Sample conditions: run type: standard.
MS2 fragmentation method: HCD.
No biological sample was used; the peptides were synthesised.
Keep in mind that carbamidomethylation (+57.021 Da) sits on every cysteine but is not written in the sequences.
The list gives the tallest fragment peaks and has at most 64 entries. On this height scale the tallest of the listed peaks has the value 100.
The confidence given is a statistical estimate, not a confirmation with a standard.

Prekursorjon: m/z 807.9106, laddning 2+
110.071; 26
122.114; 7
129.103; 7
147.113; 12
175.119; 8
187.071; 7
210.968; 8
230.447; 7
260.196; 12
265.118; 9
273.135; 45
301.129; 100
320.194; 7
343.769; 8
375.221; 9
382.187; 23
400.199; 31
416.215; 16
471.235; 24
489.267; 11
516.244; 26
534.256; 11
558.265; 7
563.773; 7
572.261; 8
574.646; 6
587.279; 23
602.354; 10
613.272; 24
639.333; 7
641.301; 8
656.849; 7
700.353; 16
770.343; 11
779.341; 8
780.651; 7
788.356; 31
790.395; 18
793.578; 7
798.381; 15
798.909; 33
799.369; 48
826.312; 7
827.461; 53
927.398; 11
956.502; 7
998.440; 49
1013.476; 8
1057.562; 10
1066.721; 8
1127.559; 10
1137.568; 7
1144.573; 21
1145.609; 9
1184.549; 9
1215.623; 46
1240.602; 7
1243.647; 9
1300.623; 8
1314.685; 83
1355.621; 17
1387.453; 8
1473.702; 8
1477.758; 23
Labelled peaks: 110.071 is Imm-H, 129.103 is y1-H2O, 147.113 is y1, 260.196 is y2, 273.135 is a2, 301.129 is b2, 375.221 is y3, 382.187 is b3-H2O, 400.199 is b3, 471.235 is b4, 489.267 is y4, 558.265 is b5, 563.773 is b10++, 602.354 is y5, 641.301 is b6-H2O, 770.343 is b7-H2O, 788.356 is b7, 798.909 is p-H2O++, 827.461 is y7, 956.502 is y8, 1013.476 is b9, 1057.562 is y9, 1127.559 is y10-NH3, 1144.573 is y10, 1215.623 is y11, 1240.602 is b11, 1314.685 is y12, 1355.621 is b12, 1477.758 is y13
Ranking:
1. HYVASTEPQLNDLK [almost certain, 99%]
Modifications: none; Elemental formula: C71H111N19O24; Monoisotopic mass: 1613.8049 Da; Share of listed intensity explained: 61%